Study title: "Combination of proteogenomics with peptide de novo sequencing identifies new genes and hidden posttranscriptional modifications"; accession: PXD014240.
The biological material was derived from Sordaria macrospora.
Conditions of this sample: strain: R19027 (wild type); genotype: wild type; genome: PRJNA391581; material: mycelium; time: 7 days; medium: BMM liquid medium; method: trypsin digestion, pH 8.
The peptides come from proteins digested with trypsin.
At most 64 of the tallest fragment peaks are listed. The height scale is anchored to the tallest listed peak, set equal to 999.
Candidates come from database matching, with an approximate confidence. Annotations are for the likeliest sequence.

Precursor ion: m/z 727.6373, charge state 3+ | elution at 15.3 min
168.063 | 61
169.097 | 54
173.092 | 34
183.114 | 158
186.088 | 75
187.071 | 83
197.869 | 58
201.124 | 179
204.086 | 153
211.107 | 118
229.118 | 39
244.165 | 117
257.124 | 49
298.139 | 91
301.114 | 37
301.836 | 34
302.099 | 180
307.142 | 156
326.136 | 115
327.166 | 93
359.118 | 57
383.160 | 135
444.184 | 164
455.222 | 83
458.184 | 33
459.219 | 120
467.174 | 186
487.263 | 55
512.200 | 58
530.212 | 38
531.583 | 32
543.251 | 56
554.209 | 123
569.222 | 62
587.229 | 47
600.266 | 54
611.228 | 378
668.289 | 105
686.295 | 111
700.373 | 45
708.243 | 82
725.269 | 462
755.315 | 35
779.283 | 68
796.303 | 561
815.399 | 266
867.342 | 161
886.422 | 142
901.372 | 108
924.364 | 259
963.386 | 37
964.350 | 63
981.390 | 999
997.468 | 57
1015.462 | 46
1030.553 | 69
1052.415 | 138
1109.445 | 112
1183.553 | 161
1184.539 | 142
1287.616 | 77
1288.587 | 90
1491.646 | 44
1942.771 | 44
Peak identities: [(307.142, "y2"), (467.174, "y3"), (554.209, "y4"), (611.228, "y5"), (725.269, "y6"), (796.303, "y7"), (867.342, "y8"), (924.364, "y9"), (981.390, "y10"), (1052.415, "y11"), (1109.445, "y12"), (229.118, "b2"), (530.212, "b5"), (587.229, "b6"), (686.295, "b7"), (901.372, "b10"), (708.243, "y6-NH3"), (779.283, "y7-NH3"), (963.386, "y10-H2O"), (964.350, "y10-NH3"), (211.107, "b2-H2O"), (326.136, "b3-H2O"), (383.160, "b4-H2O"), (512.200, "b5-H2O"), (569.222, "b6-H2O"), (668.289, "b7-H2O"), (755.315, "b8-H2O"), (201.124, "a2"), (186.088, "int(AN)"), (187.071, "int(GE)"), (257.124, "int(AAN)"), (302.099, "int(DGE)"), (359.118, "int(DGEG)")]
Possible peptides:
- EVDGEGVSGAGNGAGGAANGSC[Carbamidomethyl]C[Carbamidomethyl]K (prob. 0.99)
PTMs: carbamidomethylation on C22 and carbamidomethylation on C23; Chemical formula: C82H133N29O37S2; Theoretical neutral mass: 2179.8859 Da; Neutral mass: 2179.890 Da